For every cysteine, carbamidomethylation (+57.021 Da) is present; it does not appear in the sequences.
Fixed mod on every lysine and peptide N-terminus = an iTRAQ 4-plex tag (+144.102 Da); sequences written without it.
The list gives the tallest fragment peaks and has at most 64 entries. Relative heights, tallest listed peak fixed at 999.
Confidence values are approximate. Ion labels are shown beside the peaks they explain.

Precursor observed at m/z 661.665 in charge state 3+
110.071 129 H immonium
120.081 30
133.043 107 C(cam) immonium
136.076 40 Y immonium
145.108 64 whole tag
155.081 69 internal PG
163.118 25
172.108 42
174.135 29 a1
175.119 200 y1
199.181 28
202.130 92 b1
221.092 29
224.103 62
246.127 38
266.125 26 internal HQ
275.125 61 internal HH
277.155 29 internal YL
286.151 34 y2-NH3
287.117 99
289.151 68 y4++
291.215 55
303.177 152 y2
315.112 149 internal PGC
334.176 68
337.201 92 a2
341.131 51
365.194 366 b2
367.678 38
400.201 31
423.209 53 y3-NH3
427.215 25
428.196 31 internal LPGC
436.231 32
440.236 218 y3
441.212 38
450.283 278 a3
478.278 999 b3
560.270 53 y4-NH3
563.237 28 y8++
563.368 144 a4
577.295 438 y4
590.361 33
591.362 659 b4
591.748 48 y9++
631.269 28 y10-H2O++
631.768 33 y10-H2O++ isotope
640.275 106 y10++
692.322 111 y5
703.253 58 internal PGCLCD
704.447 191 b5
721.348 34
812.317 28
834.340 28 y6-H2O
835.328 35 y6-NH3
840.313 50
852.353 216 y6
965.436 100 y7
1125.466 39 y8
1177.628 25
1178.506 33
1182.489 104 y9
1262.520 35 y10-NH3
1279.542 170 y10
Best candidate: GYLLLPGCLCDHHQR
How sure: 99%
Runners-up: none close
Chemical formula: C83[13C]3H135N26[15N]O23S2; Monoisotopic mass: 1981.9737 Da; Explained intensity: 87%; Backbone bonds with an ion: 14 of 14; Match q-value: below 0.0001; From protein: Protein SPMIP9 (Spmip9, Q9DAG4); Organism: Mus musculus; Observed mass: 1981.973 Da

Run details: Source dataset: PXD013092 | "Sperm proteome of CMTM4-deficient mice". The sample originates from Mus musculus. Sample conditions: material: sperm; itraq mix: Cmtm4 knockout and wild type. Protease: trypsin. The data come from Q Exactive.